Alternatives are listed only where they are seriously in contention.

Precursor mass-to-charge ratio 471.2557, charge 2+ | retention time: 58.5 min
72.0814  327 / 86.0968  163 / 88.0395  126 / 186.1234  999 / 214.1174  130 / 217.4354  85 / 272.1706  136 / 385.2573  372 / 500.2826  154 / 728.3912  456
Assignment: NVDIDIPR (medium, 75%); else NVDLDIPR (very low, 25%)
Leucine and isoleucine cannot be told apart here.
Annotation, assuming the first:
- imm. V, 72.0814
- imm. L/I, 86.0968
- imm. D, 88.0395
- a2, 186.1234
- b2, 214.1174
- y2, 272.1706
- y3, 385.2573
- y4, 500.2826
- y6, 728.3912

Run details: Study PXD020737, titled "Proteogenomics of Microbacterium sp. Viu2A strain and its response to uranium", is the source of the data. The sample material stems from Microbacterium sp. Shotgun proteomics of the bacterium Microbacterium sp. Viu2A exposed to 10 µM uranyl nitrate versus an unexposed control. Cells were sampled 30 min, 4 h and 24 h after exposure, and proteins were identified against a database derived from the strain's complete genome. Conditions of this sample: strain: Viu2A. Digestion of the proteins employed trypsin. Measurements were performed with Q Exactive HF as the instrument.